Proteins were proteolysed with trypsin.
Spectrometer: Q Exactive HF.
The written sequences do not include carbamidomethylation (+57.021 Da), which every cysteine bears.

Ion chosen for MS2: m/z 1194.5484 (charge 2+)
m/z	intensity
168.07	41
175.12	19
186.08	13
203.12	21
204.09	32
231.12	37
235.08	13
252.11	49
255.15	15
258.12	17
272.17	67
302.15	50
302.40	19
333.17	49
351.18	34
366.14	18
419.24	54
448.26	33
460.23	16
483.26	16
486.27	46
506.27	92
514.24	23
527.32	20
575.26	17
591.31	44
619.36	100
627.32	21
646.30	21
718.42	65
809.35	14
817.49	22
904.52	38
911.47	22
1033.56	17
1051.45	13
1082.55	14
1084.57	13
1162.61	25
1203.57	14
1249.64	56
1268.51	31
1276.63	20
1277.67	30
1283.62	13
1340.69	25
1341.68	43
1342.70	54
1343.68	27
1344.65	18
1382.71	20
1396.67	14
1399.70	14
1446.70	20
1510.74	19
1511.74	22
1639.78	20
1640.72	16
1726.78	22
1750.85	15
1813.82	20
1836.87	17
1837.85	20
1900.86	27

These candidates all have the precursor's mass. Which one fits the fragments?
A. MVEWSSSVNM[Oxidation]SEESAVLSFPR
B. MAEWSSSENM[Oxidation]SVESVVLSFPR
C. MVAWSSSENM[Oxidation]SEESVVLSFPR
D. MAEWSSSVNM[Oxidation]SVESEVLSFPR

The answer is C, MVAWSSSENM[Oxidation]SEESVVLSFPR.

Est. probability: 99%
Ion assignments: y1 175.12 | a2 203.12 | b2 231.12 | y2-NH3 255.15 | internal-AW 258.12 | y2 272.17 | b3 302.15 | y3 419.24 | y4 506.27 | b5 575.26 | y5 619.36 | y6 718.42 | y7 817.49 | y8 904.52 | y9 1033.56 | y10 1162.61 | y11 1249.64 | y12 1396.67 | y13 1510.74 | y13 M+1 1511.74 | y14 1639.78 | y15 1726.78 | y16 1813.82 | y17-CH4SO 1836.87 | y17 1900.86